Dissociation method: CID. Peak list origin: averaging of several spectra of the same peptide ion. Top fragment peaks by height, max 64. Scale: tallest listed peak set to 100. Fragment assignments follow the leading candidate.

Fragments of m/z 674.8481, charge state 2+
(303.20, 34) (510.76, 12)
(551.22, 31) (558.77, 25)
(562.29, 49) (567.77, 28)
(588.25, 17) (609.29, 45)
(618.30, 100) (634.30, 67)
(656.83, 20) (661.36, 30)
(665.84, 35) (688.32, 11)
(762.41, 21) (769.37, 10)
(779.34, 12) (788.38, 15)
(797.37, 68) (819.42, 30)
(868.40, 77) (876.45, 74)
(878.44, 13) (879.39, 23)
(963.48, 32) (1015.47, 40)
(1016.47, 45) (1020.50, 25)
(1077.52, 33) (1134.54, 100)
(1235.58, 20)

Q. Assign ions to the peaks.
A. 303.20 -> y3+ +VGK, 562.29 -> y5+ +C[Carbamidomethyl]V, 661.36 -> y6+ +V, 762.41 -> y7+ +T, 819.42 -> y8+ +G, 876.45 -> y9+ +G, 963.48 -> y10+ +S, 1020.50 -> y11+ +G, 510.76 -> y11++, 1077.52 -> y12+ +G, 1134.54 -> y13+ +G, 567.77 -> y13++, 1235.58 -> y14+ +T, 618.30 -> y14++, 688.32 -> b9+, 558.77 -> y13-H2O++, 609.29 -> y14-H2O++, 769.37 -> b10-H2O+, 665.84 -> parent-H2O++

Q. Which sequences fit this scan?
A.
1. ITGGGSGGTVC[Carbamidomethyl]VVGK: almost certain

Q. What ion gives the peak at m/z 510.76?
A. The ion y11++ accounts for m/z 510.76: the last 11 residues (GSGGTVCVVGK), charge 2+.

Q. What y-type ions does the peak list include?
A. y3, y5, y6, y7, y8, y9, y10, y11, y12, y13 and y14.